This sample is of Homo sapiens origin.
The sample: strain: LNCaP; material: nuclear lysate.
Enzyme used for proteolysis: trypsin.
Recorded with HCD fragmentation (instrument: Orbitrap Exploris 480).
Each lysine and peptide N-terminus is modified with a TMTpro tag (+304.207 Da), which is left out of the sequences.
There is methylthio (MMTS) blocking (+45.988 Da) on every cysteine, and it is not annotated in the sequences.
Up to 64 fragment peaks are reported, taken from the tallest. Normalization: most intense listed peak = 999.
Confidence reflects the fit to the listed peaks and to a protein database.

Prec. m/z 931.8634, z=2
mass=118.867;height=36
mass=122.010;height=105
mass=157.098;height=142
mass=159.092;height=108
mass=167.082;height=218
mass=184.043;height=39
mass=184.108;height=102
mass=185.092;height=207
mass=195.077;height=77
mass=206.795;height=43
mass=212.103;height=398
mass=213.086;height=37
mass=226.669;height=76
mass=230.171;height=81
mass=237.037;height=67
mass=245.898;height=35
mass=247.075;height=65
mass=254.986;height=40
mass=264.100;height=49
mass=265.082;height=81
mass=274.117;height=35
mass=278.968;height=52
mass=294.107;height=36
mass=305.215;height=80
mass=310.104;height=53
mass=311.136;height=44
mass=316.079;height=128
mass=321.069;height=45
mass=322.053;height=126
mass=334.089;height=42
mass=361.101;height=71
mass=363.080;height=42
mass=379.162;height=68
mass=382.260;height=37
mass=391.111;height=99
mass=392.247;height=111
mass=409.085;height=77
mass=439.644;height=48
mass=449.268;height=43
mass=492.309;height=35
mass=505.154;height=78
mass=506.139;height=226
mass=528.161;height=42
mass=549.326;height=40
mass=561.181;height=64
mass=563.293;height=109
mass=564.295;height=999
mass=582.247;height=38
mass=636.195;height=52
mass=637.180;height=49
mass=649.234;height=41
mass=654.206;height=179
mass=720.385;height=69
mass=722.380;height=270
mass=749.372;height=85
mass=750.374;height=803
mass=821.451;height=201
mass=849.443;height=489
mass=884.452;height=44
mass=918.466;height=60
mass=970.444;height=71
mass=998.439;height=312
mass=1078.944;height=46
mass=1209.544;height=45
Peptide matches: {"SGDWVCPNPSCGNM": "secure"}
Modifications: only the fixed ones | Monoisotopic mass: 1861.7250 Da | Intensity explained: 72% | Backbone bonds with an ion: 8 of 13 | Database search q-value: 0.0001 | Source protein: TATA-binding protein-associated factor 2N (TAF15, Q92804) | Position in protein: 355-368 | Organism: Homo sapiens | Observed mass: 1861.712 Da | Specificity: one end was not made by the enzyme
Annotated peaks:
mass=118.867;height=36 <unknown>
mass=122.010;height=105 <unknown>
mass=157.098;height=142 <int PS-CO>
mass=159.092;height=108 <imm. W>
mass=167.082;height=218 <int PS-H2O>
mass=184.043;height=39 <unknown>
mass=184.108;height=102 <int PN-CO>
mass=185.092;height=207 <int PS>
mass=195.077;height=77 <unknown>
mass=206.795;height=43 <unknown>
mass=212.103;height=398 <int PN>
mass=213.086;height=37 <unknown>
mass=226.669;height=76 <unknown>
mass=230.171;height=81 <unknown>
mass=237.037;height=67 <int SC>
mass=245.898;height=35 <unknown>
mass=247.075;height=65 <y2-NH3>
mass=254.986;height=40 <unknown>
mass=264.100;height=49 <y2>
mass=265.082;height=81 <unknown>
mass=274.117;height=35 <unknown>
mass=278.968;height=52 <unknown>
mass=294.107;height=36 <unknown>
mass=305.215;height=80 <whole tag>
mass=310.104;height=53 <unknown>
mass=311.136;height=44 <unknown>
mass=316.079;height=128 <int PSC-H2O>
mass=321.069;height=45 <int CGN>
mass=322.053;height=126 <unknown>
mass=334.089;height=42 <int PSC>
mass=361.101;height=71 <int CPN>
mass=363.080;height=42 <unknown>
mass=379.162;height=68 <unknown>
mass=382.260;height=37 <unknown>
mass=391.111;height=99 <int PSCG>
mass=392.247;height=111 <b1>
mass=409.085;height=77 <unknown>
mass=439.644;height=48 <unknown>
mass=449.268;height=43 <b2>
mass=492.309;height=35 <unknown>
mass=505.154;height=78 <int PSCGN>
mass=506.139;height=226 <unknown>
mass=528.161;height=42 <unknown>
mass=549.326;height=40 <unknown>
mass=561.181;height=64 <unknown>
mass=563.293;height=109 <unknown>
mass=564.295;height=999 <b3>
mass=582.247;height=38 <unknown>
mass=636.195;height=52 <y6-H2O>
mass=637.180;height=49 <y6-NH3>
mass=649.234;height=41 <unknown>
mass=654.206;height=179 <y6>
mass=720.385;height=69 <unknown>
mass=722.380;height=270 <a4>
mass=749.372;height=85 <unknown>
mass=750.374;height=803 <b4>
mass=821.451;height=201 <a5>
mass=849.443;height=489 <b5>
mass=884.452;height=44 <unknown>
mass=918.466;height=60 <unknown>
mass=970.444;height=71 <a6>
mass=998.439;height=312 <b6>
mass=1078.944;height=46 <unknown>
mass=1209.544;height=45 <b8>